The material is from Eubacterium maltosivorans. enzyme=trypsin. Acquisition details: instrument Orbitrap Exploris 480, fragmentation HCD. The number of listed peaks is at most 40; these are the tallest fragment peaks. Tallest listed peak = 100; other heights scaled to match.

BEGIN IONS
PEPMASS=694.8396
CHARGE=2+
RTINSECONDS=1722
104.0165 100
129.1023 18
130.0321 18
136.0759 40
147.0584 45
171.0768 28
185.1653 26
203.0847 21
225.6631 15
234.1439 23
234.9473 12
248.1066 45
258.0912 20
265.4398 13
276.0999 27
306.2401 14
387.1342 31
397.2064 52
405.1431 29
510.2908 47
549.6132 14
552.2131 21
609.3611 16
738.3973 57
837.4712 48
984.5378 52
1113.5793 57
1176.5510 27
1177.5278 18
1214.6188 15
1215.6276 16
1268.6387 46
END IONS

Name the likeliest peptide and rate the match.
C[Propionamide]TEFVEVLYSK, fairly high

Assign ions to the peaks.
129.1023 y1-H2O, 136.0759 Imm-Y, 147.0584 a1, 234.1439 y2, 248.1066 a2, 258.0912 b2-H2O, 276.0999 b2, 387.1342 b3-H2O, 397.2064 y3, 405.1431 b3, 510.2908 y4, 552.2131 b4, 609.3611 y5, 738.3973 y6, 837.4712 y7, 984.5378 y8, 1113.5793 y9, 1214.6188 y10, 1215.6276 y10 M+1

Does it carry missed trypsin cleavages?
The peptide contains none.

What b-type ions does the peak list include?
b2, b3 and b4.

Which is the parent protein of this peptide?
Sugar ABC transporter substrate-binding protein (CPZ25_011940, A0A4V1GM45), residues 8 to 18.